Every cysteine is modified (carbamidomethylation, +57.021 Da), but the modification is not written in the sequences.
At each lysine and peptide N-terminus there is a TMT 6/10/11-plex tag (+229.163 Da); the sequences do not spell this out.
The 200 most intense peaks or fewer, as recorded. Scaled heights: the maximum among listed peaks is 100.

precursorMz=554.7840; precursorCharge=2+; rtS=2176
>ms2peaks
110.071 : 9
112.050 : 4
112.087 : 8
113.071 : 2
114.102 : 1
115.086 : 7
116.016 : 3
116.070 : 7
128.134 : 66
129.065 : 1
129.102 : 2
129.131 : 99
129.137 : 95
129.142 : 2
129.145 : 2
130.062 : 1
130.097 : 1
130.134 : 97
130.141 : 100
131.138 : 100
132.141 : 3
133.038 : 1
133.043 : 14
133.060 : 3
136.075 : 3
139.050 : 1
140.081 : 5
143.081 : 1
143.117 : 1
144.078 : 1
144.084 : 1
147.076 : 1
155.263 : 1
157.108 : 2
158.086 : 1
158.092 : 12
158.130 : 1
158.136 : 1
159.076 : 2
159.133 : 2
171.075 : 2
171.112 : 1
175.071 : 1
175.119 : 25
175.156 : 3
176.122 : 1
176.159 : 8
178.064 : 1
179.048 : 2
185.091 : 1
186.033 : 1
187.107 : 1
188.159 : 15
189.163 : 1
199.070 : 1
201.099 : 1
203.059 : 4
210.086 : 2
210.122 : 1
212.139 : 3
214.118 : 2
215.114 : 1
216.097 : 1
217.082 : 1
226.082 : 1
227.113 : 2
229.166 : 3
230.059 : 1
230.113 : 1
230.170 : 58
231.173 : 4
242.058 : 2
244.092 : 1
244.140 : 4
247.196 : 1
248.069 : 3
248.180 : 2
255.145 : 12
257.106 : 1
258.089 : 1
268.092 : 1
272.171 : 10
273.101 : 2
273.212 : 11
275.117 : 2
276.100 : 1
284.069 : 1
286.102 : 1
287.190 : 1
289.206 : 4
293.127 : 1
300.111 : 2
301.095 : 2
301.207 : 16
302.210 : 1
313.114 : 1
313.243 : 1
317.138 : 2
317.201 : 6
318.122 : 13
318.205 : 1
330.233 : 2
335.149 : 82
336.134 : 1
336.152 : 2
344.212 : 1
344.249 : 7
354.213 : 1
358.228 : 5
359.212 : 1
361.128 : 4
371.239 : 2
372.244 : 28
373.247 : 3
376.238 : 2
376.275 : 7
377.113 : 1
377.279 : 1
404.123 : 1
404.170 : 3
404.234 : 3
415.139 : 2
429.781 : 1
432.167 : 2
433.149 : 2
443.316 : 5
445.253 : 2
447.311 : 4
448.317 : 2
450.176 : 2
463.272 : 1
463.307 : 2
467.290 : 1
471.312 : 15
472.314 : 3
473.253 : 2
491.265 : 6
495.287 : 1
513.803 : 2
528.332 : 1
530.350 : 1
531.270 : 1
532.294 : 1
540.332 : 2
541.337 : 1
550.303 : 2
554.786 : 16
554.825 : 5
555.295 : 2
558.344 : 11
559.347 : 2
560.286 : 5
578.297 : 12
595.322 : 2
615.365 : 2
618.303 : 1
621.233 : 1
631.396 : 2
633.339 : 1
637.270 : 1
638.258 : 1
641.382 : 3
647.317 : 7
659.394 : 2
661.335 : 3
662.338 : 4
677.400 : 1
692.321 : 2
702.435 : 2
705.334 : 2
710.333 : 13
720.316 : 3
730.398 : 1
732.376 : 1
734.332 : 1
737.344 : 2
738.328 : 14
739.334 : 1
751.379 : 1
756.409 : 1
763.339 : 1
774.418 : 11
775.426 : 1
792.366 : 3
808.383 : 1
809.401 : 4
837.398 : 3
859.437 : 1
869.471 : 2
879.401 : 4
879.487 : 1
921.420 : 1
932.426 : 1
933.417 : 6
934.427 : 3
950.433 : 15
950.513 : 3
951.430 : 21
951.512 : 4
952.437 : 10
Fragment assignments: 175.12 (y1 +R), 272.17 (y2 +P), 371.24 (y3 +V), 531.27 (y4 +C), 618.30 (y5 +S), 705.33 (y6 +S), 792.37 (y7 +S), 317.20 (b1 +S), 404.23 (b2 +S), 491.27 (b3 +S), 578.30 (b4 +S), 738.33 (b5 +C), 837.40 (b6 +V), 157.11 (y1-H2O), 158.09 (y1-NH3), 255.15 (y2-NH3), 354.21 (y3-NH3), 473.25 (b3-H2O), 560.29 (b4-H2O), 720.32 (b5-H2O), 289.21 (a1), 376.24 (a2), 463.27 (a3), 550.30 (a4), 710.33 (a5), 809.40 (a6), 554.79 (precursor++), 112.09 (imm(R-NH3)), 133.04 (imm(C(cam))), 230.17 (intact tag), 128.13 (tag reporter), 129.13 (tag reporter), 129.14 (tag reporter), 129.14 (tag reporter), 129.15 (tag reporter), 130.13 (tag reporter), 130.14 (tag reporter), 131.14 (tag reporter), 132.14 (tag reporter 13C), 176.12 (y1 13C), 231.17 (intact tag 13C), 318.21 (b1 13C), 739.33 (b5 13C)
Peptide call: SSSSCVPR
Match confidence: almost certain, 99%
Could also be: none found
Calculated monoisotopic mass: 1107.5545 Da
Error: -1.0 ppm
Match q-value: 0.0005
Organism: Homo sapiens
Order not shown by the fragments: none

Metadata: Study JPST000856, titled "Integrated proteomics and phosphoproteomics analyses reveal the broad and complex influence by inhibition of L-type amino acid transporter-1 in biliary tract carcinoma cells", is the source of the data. The sample derives from Homo sapiens. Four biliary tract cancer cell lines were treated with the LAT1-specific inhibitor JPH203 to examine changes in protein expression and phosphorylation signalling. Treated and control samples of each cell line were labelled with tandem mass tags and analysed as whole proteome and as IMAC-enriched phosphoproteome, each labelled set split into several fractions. The sample: strain: KKU-100; material: biliary tract cancer cells; extract: whole proteome. Digested with trypsin. Acquired on Q Exactive.